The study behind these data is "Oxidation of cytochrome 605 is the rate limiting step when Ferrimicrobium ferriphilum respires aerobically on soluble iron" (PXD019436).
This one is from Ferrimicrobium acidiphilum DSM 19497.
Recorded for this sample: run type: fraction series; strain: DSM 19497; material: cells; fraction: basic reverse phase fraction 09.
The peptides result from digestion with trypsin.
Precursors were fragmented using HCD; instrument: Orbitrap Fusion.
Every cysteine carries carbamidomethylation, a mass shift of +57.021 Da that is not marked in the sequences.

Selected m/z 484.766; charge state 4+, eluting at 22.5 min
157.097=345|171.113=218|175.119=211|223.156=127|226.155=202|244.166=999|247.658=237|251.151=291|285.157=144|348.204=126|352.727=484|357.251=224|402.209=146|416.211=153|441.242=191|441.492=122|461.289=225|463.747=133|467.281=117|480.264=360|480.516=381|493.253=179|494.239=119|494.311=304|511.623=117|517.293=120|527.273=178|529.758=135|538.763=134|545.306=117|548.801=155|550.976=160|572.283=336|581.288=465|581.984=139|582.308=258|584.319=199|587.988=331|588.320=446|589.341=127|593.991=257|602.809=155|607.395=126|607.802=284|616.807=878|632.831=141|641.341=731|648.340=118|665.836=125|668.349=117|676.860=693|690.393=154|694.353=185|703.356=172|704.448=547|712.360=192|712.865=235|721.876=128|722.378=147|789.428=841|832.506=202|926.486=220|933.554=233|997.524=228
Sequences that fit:
#1 GVQ(deam)THGIHTATGAPIHIPK, moderate
Interpreted peaks:
b2 157.10
internal GI 171.11
internal IH-28 223.16
y2-18 226.16
y2 244.17
y4^2 247.66
internal IH 251.15
internal PIH 348.20
y6^2 352.73
y3 357.25
b8^2 416.21
internal PIHI 461.29
y9^2 467.28
precursor-18^4 480.26
precursor-17^4 480.52
b10-18^2 493.25
y4 494.31
y15^3 517.29
b16^3 527.27
y16^3 550.98
b12-18^2 572.28
b12^2 581.29
y17^3 593.99
y5 607.40
b13-18^2 607.80
b13^2 616.81
b7 694.35
y6 704.45
b15-18^2 712.87
b15^2 721.88
b15^2 13C 722.38
y8 832.51
y9 933.55